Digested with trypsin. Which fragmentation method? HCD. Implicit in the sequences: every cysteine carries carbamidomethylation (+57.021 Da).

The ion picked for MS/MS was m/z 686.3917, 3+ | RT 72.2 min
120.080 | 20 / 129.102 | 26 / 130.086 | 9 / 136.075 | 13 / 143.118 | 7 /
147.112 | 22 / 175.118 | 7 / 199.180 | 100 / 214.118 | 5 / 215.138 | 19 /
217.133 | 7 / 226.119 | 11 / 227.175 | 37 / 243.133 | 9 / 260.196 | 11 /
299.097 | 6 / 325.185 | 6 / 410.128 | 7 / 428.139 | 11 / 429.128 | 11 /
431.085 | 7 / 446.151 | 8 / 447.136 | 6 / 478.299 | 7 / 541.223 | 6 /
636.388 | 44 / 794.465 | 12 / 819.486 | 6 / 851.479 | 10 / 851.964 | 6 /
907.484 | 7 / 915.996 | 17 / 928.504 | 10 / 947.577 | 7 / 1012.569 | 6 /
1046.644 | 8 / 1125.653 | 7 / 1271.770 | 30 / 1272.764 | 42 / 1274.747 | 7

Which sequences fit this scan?
  ILEDN[+0.9840]SIPQVKDIIFAIK, 98%

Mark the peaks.
199.180 is a2; 636.388 is y11(2+); 1272.764 is y11 M+1; 227.175 is b2; 1271.770 is y11; 129.102 is y1-18; 147.112 is y1; 120.080 is imm F; 215.138 is internal-LE-28; 915.996 is y16(2+); 226.119 is internal-PQ; 260.196 is y2; 851.479 is y15(2+); 130.086 is y1-17; 243.133 is internal-LE; 1046.644 is y9; 947.577 is y8; 478.299 is y4; 907.484 is y16-17(2+); 447.136 is internal-EDN[+0.9840]S; 819.486 is y7; 325.185 is internal-PQV

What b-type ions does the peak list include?
b2.

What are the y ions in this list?
y1, y2, y4, y7, y8, y9, y11, y15 and y16.

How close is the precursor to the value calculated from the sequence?
That is an error of +3.7 ppm, since the calculated m/z is 686.3891.

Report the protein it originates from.
Pyruvate dehydrogenase E1 component subunit beta, mitochondrial (PDHB, P11177), residues 337 to 354.